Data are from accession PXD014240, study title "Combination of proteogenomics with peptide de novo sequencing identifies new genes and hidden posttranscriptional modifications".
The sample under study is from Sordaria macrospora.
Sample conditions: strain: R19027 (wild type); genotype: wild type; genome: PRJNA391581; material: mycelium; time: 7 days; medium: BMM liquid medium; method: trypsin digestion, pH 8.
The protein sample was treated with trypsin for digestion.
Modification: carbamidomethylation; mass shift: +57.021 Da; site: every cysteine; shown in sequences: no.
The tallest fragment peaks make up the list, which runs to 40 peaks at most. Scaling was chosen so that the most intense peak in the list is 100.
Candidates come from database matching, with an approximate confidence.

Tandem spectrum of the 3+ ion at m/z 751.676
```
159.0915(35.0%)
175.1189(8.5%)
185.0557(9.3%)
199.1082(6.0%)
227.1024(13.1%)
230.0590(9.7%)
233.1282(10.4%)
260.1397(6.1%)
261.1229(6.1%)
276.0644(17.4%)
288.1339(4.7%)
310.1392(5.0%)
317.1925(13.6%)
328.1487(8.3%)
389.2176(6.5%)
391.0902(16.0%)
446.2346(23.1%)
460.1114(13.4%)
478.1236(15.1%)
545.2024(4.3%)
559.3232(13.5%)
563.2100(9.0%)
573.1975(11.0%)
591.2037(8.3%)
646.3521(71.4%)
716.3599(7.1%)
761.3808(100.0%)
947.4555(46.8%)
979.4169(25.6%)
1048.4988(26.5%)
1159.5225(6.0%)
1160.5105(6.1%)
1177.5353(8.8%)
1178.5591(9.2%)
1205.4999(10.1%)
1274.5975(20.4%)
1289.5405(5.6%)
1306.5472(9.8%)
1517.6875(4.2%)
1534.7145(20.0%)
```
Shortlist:
* CDDSIKPYPETWDSLEAAR, probability 0.99
Chemical formula: C97H145N25O35S; Monoisotopic mass: 2252.0056 Da; Explained intensity: 94%; Measured neutral mass: 2252.006 Da
Marked peaks:
159.0915: imm. W
175.1189: y1
199.1082: PE-CO internal
227.1024: PE internal
233.1282: PY-CO internal
260.1397: TW-CO internal
261.1229: PY internal
276.0644: b2
288.1339: TW internal
310.1392: PET-H2O internal
317.1925: y3
328.1487: PET internal
389.2176: KPY internal
391.0902: b3
446.2346: y4
460.1114: b4-H2O
478.1236: b4
559.3232: y5
563.2100: a5
573.1975: b5-H2O
591.2037: b5
646.3521: y6
761.3808: y7
947.4555: y8
979.4169: b8
1048.4988: y9
1159.5225: y10-H2O
1160.5105: y10-NH3
1177.5353: y10
1205.4999: b10
1274.5975: y11
1289.5405: b11-NH3
1306.5472: b11
1517.6875: y13-NH3
1534.7145: y13